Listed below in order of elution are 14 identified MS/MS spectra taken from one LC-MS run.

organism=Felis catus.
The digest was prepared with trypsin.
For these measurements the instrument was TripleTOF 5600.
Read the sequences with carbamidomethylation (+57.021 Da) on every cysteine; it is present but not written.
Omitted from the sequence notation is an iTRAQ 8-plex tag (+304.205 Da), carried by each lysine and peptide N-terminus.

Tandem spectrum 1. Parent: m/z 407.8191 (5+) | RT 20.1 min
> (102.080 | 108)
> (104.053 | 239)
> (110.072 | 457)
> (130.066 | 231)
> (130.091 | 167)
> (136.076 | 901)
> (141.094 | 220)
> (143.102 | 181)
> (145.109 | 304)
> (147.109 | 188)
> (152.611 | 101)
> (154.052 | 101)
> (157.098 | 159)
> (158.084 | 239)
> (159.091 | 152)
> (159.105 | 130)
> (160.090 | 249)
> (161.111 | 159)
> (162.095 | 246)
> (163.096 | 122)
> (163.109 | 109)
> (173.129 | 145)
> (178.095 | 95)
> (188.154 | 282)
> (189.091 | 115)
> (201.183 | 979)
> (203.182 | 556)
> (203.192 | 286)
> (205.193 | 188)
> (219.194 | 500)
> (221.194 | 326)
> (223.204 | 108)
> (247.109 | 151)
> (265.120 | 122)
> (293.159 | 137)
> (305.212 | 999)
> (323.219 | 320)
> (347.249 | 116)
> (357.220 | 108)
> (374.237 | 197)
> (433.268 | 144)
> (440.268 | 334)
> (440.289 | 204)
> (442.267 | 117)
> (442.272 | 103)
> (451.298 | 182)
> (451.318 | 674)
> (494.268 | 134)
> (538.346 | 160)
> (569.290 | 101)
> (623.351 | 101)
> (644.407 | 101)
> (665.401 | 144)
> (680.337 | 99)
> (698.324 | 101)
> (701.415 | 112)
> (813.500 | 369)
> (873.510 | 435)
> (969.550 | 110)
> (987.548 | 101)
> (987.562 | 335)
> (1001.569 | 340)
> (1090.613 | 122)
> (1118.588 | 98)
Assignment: SIRPDNMSEYSK
Probability correct: 0.99
Annotation: imm(M) 104.053, imm(Y) 136.076, tag ion 305.212, y1 451.318, y2 538.346, b3-NH3 644.407, y3 701.415, b5 873.510, b6-H2O 969.550, b6 987.548, b7 1118.588

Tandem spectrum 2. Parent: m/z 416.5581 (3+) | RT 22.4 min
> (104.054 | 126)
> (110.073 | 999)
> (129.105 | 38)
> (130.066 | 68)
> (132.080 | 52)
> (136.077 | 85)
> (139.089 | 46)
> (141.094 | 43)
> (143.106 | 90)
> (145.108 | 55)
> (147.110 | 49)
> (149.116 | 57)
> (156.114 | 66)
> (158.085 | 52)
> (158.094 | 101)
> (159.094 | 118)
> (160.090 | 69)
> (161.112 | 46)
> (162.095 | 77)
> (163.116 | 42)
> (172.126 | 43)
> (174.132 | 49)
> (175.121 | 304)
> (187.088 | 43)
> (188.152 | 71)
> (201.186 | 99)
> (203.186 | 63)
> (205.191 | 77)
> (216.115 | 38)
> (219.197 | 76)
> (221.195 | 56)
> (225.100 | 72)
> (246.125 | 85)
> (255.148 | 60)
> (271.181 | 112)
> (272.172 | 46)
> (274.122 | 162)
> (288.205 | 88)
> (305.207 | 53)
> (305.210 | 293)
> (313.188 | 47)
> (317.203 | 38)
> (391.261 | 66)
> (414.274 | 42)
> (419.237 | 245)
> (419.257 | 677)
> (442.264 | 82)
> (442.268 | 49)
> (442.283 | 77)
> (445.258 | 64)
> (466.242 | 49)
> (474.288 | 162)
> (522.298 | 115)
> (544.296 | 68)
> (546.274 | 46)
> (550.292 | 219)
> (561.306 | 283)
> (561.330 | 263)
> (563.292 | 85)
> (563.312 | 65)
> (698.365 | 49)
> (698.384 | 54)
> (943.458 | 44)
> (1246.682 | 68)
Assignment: NMHSWLR
Probability correct: 0.99
Annotation: imm(M) 104.054, imm(H) 110.073, y1-NH3 158.094, imm(W) 159.094, y1 175.121, int. HS 225.100, y2-NH3 271.181, y2 288.205, a1 391.261, b1 419.257, y3 474.288, a2 522.298, y4-NH3 544.296, b2 550.292, y4 561.306, y5 698.365, b5-NH3 943.458

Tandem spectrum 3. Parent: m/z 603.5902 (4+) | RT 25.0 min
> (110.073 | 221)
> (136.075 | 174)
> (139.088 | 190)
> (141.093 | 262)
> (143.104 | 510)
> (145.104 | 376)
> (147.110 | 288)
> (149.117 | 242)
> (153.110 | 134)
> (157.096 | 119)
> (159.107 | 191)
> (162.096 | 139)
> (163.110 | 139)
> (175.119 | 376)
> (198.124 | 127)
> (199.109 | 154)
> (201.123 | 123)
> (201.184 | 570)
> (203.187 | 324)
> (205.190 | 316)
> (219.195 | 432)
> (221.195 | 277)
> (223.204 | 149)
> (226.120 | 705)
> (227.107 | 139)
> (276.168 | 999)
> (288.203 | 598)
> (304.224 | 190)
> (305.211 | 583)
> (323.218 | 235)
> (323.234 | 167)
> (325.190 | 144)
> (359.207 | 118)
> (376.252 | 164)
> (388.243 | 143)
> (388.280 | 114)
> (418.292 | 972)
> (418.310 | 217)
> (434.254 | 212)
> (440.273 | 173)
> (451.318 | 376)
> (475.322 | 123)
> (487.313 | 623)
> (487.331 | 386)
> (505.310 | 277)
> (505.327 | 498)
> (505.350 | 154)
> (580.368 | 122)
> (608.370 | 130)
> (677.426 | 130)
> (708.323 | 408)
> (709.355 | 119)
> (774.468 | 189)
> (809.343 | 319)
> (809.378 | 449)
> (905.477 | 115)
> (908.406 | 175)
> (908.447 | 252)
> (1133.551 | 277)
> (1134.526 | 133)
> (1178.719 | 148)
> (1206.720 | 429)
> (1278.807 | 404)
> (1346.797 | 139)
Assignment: LSPPFKPQVTSETDTR
Probability correct: 0.99
Annotation: y1 175.119, y2 276.168, tag ion 305.211, int. PQV 325.190, b1 418.292, b2-H2O 487.313, b2 505.327, y6 708.323, y7 809.378, y13^2+ 905.477, y8 908.447, y10 1133.551, b6 1278.807

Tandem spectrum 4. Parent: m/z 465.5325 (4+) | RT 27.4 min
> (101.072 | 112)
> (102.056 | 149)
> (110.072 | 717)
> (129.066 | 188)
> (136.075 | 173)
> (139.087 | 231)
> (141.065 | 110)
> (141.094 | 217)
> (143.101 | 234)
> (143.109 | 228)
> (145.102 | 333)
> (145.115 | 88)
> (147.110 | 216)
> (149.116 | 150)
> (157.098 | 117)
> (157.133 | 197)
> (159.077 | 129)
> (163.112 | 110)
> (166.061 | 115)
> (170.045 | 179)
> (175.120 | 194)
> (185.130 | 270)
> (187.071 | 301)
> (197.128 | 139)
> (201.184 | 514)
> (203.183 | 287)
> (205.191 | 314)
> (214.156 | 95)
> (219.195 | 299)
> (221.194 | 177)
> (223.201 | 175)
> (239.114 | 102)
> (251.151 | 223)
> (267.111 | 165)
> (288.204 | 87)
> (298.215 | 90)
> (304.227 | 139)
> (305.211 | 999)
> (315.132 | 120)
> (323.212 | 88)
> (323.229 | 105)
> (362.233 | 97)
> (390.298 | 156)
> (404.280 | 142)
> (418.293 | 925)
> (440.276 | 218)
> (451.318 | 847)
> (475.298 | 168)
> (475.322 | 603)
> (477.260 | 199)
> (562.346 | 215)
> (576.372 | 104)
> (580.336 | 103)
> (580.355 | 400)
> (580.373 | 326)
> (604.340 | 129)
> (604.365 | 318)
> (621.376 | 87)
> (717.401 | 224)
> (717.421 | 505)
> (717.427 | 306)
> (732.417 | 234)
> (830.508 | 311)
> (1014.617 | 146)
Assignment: LGEQIAIIHEK
Probability correct: 0.99
Annotation: imm(Q) 101.072, imm(E) 102.056, imm(H) 110.072, tag ion 305.211, int. GEQ 315.132, a1 390.298, b1 418.293, y1 451.318, b2 475.322, y2-H2O 562.346, a3 576.372, y2 580.355, b3 604.365, y3 717.421, b4 732.417, y4 830.508, y6 1014.617

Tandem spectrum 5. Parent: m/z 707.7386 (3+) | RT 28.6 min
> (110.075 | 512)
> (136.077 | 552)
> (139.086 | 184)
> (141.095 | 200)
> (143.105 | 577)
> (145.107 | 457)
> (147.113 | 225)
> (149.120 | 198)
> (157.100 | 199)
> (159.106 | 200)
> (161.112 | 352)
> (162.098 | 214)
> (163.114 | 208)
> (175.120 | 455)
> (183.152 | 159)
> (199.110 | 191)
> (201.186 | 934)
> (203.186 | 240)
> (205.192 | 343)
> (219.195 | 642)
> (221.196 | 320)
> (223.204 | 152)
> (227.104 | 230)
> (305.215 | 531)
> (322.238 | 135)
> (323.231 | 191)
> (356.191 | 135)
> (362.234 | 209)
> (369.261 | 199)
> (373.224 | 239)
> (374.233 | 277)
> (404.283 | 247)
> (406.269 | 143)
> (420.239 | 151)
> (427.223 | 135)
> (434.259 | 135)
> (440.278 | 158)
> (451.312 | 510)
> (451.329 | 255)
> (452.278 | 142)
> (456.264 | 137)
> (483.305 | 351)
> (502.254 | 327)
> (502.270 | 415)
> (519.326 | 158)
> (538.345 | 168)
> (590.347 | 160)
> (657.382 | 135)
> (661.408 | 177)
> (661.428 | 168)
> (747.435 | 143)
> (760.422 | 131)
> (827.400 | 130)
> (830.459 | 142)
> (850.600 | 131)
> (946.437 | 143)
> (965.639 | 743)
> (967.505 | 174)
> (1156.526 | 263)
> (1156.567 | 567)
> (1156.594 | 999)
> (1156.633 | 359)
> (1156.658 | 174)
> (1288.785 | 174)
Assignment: KLDPLESLDEPTR
Probability correct: 0.99
Annotation: y1 175.120, tag ion 305.215, y3-NH3 356.191, b1^2+ 369.261, y3 373.224, y4 502.254, b2 850.600, y8 946.437, b3 965.639, y10 1156.594

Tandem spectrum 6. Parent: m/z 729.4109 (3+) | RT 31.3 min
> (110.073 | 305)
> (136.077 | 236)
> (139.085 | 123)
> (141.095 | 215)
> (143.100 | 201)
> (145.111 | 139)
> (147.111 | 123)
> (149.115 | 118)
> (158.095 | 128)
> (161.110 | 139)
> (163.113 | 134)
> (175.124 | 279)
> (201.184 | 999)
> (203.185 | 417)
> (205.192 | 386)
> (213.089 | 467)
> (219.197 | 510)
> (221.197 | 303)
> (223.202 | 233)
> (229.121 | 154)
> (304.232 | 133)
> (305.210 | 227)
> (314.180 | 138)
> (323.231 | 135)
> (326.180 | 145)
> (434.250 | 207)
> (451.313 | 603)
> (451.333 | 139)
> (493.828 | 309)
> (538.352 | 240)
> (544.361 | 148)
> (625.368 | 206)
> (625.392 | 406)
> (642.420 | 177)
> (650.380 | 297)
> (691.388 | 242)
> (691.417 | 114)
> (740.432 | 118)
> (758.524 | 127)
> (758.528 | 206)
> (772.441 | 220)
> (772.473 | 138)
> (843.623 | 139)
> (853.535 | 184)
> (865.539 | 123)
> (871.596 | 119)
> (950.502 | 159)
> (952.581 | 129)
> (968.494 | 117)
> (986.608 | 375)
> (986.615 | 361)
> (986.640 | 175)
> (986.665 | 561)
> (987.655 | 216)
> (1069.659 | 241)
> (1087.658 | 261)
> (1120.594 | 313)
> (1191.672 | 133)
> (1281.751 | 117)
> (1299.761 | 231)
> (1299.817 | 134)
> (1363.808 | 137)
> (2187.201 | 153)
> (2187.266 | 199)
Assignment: EKEAGLQMFGQLAR
Probability correct: 0.90
Annotation: y1-NH3 158.095, tag ion 305.210, b1 434.250, y6 691.388, y8 950.502, y10 1120.594

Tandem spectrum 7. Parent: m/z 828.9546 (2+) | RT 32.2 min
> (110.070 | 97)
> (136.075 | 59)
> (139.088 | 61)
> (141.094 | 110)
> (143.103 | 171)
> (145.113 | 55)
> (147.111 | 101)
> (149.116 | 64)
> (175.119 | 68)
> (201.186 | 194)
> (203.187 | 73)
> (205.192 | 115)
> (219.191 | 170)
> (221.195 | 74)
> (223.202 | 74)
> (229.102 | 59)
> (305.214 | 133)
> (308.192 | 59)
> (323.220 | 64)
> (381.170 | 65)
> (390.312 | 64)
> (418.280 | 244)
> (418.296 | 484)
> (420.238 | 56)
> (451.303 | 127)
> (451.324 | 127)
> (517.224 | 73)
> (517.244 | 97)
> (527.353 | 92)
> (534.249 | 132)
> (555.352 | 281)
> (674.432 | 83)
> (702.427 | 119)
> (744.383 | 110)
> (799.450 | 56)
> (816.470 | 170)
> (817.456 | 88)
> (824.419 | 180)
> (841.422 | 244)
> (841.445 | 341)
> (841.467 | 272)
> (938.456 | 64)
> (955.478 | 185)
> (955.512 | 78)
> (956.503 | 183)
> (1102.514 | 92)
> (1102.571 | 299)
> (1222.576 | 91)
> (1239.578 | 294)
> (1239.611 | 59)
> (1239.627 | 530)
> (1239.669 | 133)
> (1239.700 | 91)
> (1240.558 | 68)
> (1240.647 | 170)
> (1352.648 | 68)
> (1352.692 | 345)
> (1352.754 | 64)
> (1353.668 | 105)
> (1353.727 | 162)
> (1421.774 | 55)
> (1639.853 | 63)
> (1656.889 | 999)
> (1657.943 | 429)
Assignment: IHFNPPLPMMR
Probability correct: 0.99
Annotation: imm(H) 110.070, y1 175.119, tag ion 305.214, b1 418.296, y4-NH3 517.224, a2 527.353, y4 534.249, b2 555.352, a3 674.432, b3 702.427, y6 744.383, b4-NH3 799.450, b4 816.470, y7-NH3 824.419, y7 841.445, y8-NH3 938.456, y8 955.478, y9 1102.571, y10-NH3 1222.576, y10 1239.611, precursor 1656.889

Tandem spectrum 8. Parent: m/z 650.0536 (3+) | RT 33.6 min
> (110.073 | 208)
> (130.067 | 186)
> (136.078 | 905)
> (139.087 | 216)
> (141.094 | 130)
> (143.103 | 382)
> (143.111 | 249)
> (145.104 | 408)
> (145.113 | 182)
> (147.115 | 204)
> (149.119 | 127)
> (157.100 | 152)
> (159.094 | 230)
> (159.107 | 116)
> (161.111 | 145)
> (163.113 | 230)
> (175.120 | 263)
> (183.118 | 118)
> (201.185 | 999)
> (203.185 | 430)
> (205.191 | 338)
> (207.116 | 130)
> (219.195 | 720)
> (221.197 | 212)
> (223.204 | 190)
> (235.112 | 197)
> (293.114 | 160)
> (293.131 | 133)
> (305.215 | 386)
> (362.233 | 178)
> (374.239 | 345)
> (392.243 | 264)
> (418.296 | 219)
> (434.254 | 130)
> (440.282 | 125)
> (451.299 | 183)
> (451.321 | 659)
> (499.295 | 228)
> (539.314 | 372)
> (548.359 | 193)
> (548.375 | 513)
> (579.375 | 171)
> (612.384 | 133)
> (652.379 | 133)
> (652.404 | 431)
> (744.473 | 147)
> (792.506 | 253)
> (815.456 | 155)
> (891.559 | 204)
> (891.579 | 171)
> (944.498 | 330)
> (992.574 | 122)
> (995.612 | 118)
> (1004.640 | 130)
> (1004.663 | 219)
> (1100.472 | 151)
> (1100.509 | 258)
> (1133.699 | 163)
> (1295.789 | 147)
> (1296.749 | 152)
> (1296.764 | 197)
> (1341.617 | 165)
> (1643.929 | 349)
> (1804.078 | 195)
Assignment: SFLYEIVANKR
Probability correct: 0.99
Annotation: imm(Y) 136.078, y1 175.120, tag ion 305.215, b1 392.243, b2 539.314, b3 652.404, y4 792.506, b4 815.456, y5 891.559, b5 944.498, y6 1004.663, y7 1133.699, y8 1296.764

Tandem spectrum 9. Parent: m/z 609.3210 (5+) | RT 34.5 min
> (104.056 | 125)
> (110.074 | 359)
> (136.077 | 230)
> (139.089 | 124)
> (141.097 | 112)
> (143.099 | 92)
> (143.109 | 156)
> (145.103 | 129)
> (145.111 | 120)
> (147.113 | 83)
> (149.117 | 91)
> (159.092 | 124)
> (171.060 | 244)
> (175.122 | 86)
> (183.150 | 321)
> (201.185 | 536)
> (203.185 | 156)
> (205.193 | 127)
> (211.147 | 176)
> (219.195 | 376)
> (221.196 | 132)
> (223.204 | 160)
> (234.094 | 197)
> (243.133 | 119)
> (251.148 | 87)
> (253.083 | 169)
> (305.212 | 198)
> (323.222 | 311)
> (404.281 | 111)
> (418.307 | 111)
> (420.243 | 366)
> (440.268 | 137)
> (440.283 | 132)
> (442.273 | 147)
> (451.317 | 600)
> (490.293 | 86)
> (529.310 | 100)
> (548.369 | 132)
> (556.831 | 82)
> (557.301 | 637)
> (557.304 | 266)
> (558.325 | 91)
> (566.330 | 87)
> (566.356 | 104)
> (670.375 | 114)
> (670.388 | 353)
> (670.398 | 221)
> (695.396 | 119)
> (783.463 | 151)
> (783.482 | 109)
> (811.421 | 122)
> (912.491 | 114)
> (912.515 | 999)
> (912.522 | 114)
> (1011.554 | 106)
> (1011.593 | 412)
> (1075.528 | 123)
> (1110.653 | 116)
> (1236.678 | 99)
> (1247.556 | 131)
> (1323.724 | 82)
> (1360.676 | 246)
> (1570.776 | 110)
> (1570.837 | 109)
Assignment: DHIIEVVGSSMPLIGDHQDEDK
Probability correct: 0.99
Annotation: imm(M) 104.056, imm(H) 110.074, int. PL-CO 183.150, int. PL 211.147, tag ion 305.212, b1 420.243, y1 451.317, a2 529.310, b2 557.301, y2 566.356, b3 670.388, y3 695.396, b4 783.463, b5 912.515, b6 1011.593, y6 1075.528, b7 1110.653, b9-H2O 1236.678, y8 1247.556, b10-H2O 1323.724, y9 1360.676, y11 1570.776

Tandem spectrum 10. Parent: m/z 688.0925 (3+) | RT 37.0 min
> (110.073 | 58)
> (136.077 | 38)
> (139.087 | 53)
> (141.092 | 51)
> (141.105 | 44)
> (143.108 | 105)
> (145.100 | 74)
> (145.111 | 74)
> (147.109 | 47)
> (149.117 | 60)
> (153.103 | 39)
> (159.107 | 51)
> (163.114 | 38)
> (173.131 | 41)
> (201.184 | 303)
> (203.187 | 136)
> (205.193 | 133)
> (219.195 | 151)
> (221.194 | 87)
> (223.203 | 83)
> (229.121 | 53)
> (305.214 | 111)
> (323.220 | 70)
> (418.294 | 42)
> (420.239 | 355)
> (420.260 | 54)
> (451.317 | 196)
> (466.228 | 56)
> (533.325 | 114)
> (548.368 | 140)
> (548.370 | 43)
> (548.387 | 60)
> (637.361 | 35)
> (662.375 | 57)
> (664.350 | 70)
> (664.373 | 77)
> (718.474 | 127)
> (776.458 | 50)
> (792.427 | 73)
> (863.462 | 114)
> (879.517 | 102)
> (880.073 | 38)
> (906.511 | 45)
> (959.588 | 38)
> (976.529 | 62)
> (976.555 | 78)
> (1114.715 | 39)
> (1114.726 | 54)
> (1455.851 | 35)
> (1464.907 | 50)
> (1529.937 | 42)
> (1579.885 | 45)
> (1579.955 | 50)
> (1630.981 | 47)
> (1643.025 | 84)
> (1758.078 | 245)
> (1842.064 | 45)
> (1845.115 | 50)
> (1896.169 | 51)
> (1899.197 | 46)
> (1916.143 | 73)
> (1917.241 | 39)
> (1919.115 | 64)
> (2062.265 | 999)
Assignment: DIMQALLVRPLGK
Probability correct: 0.99
Annotation: tag ion 305.214, b1 420.239, y1 451.317, b2 533.325, b3 664.373, y4 718.474, b4 792.427, b5 863.462, b6 976.555, y11 1529.937, y12 1643.025, precursor 2062.265

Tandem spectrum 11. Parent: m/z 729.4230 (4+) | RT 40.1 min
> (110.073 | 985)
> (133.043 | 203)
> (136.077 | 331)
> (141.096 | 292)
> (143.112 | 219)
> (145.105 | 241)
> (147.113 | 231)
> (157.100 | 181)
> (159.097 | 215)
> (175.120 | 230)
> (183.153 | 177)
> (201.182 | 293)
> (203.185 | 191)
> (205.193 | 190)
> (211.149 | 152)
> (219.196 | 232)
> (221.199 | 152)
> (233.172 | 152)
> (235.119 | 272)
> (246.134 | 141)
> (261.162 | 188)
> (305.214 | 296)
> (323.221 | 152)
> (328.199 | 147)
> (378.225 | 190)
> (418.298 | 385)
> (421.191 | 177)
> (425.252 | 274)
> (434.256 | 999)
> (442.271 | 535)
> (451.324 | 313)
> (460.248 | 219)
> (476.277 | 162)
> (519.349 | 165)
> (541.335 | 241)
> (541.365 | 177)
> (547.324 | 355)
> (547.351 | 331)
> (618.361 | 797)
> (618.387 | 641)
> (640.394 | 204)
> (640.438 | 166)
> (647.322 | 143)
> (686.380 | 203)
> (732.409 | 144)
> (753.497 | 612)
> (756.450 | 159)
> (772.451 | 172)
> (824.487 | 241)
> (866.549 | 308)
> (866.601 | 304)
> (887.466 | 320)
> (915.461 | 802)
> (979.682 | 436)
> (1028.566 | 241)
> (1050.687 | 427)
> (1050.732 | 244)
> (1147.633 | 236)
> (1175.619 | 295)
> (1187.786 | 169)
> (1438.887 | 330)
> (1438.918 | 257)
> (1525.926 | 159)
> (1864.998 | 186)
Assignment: EIAHCIFLTSPGPHALLLVVPLGR
Probability correct: 0.99
Annotation: imm(H) 110.073, imm(C(cam)) 133.043, y1 175.120, int. PH 235.119, int. IF 261.162, tag ion 305.214, y3-NH3 328.199, b4^2+ 378.225, int. CIF 421.191, y4-NH3 425.252, b1 434.256, y4 442.271, a2 519.349, b3 618.387, b9-H2O^2+ 686.380, y7 753.497, b5 915.461, y9 979.682, b6 1028.566, y10 1050.687, a7 1147.633, b7 1175.619, y14 1438.887, y15 1525.926, b14 1864.998

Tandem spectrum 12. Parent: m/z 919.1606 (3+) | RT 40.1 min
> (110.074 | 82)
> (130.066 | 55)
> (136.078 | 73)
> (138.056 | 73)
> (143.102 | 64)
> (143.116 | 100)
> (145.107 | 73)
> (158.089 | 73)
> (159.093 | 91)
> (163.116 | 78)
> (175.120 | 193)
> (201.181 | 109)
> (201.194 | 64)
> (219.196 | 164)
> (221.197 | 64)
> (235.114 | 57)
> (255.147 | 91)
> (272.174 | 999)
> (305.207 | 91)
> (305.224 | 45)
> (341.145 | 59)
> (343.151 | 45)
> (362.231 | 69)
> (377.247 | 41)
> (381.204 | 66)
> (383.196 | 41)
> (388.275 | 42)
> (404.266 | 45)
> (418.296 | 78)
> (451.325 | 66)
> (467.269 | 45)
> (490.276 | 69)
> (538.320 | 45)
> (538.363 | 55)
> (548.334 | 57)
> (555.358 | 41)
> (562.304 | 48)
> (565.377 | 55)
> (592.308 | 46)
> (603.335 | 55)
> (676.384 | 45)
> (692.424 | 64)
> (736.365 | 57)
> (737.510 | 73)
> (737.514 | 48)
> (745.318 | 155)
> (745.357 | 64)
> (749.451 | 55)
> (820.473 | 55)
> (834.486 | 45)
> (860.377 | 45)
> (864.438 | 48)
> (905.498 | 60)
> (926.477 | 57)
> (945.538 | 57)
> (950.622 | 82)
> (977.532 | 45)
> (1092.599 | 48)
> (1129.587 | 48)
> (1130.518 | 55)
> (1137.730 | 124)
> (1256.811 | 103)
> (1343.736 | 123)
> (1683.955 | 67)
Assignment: KLTWFVNEGLVDGWDDPR
Probability correct: 0.90
Annotation: y1-NH3 158.089, imm(W) 159.093, y1 175.120, y2-NH3 255.147, y2 272.174, b6^2+ 692.424, b1 737.514, y6 745.318, b7^2+ 749.451, b4 1137.730, b9 1683.955

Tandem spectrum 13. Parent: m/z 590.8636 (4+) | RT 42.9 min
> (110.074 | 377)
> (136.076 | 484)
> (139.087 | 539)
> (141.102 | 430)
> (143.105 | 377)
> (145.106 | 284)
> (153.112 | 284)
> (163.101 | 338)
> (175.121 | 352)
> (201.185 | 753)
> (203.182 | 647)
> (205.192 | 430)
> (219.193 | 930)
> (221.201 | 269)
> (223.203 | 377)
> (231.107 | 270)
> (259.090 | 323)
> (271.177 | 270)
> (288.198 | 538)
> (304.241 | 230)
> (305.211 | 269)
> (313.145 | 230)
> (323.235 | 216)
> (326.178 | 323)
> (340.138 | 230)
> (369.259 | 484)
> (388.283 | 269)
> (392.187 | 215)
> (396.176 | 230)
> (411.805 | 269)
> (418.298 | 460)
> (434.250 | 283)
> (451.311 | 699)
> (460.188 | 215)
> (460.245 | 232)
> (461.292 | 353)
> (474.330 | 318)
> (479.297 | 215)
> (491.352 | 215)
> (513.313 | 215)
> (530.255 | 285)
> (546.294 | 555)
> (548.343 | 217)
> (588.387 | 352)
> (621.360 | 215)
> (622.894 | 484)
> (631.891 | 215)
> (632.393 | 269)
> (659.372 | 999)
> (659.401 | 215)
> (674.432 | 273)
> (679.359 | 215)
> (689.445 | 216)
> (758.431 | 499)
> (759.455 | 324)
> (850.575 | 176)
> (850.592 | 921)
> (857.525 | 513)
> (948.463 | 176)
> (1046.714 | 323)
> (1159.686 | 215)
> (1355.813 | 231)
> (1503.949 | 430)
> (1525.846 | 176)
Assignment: KLPVESIQVVLEELR
Probability correct: 0.99
Annotation: y1 175.121, y2-NH3 271.177, y2 288.198, tag ion 305.211, b1^2+ 369.259, b3^2+ 474.330, y4 546.294, b5^2+ 588.387, b6-H2O^2+ 622.894, b6^2+ 631.891, b6^2+ M+1 632.393, y5 659.372, y6 758.431, b2 850.592, y7 857.525, b4 1046.714, b8 1503.949

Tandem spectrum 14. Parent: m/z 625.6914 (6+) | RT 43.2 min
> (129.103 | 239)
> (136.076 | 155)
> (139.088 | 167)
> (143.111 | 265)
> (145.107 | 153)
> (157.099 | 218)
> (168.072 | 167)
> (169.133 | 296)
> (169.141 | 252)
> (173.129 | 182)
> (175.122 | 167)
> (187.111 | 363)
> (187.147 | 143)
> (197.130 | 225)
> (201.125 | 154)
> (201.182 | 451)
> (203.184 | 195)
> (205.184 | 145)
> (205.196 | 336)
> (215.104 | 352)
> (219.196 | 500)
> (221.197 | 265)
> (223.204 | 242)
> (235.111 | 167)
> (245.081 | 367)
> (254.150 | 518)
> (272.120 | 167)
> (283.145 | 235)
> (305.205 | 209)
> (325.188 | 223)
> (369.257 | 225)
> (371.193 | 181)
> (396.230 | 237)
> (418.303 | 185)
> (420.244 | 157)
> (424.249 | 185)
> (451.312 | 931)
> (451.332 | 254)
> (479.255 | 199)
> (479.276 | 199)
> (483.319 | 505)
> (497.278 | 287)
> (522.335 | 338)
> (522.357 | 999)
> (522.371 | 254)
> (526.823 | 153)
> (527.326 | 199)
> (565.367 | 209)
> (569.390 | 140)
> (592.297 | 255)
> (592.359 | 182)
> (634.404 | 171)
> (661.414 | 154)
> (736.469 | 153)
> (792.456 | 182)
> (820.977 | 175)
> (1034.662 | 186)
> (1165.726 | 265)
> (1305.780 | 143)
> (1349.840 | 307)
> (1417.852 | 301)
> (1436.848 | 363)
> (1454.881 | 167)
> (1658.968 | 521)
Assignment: KLDSLTTSFGFPVGAATLVDEVGVDVAK
Probability correct: 0.90
Annotation: int. PVG 254.150, int. PVGA 325.188, b1^2+ 369.257, int. VGVD 371.193, y1 451.312, b3^2+ 483.319, y2 522.357, b4^2+ 526.823, b4^2+ M+1 527.326, b9-H2O^2+ 792.456, b10-H2O^2+ 820.977, b4-H2O 1034.662, b5 1165.726, b7-H2O 1349.840, b8-H2O 1436.848, b8 1454.881, b10 1658.968